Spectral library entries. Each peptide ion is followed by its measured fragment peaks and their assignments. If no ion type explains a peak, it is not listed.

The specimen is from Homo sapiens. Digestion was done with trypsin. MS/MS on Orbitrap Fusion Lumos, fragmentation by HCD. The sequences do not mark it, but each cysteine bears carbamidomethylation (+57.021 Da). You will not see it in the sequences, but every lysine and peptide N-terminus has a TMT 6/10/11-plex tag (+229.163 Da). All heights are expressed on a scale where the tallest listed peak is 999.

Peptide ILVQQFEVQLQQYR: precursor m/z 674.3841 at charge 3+
120.080 688 immonium F
136.075 215 immonium Y
158.092 50 y1-17
175.118 189 y1
228.134 138 int(VQ)
230.170 295 cleaved tag
242.151 49 int(QL)
249.124 53 int(FE-28)
257.123 96 int(QQ)
277.118 135 int(FE)
315.260 48 a1
321.155 54 y2-17
338.183 148 y2
343.255 217 b1
449.215 56 y3-17
456.339 822 b2
466.242 184 y3
555.408 999 b3
576.288 49 y4-18
577.278 59 y4-17
594.301 425 y4
655.475 60 a4
683.466 707 b4
707.385 527 y5
783.528 74 a5
794.503 72 b5-17
811.525 790 b5
818.420 183 y6-17
835.444 696 y6
930.596 48 a6
934.512 620 y7
958.594 149 b6
1045.535 65 y8-18
1063.556 448 y8
1070.617 55 b7-17
1087.635 292 b7
1186.710 77 b8
1210.623 263 y9
1338.671 58 y10
Chance of being right: 99%